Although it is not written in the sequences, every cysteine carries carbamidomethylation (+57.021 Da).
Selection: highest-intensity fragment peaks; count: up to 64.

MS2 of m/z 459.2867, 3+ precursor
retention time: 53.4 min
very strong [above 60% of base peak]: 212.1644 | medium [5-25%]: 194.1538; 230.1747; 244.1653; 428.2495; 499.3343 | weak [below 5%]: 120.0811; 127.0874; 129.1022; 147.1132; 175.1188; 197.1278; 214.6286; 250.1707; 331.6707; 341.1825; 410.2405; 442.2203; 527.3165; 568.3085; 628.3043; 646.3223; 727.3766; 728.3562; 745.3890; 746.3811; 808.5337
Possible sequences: unknown
Observed mass: 1374.838 Da

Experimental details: Sample species: Homo sapiens. The protease here was trypsin. MS/MS on Q Exactive HF, fragmentation by HCD.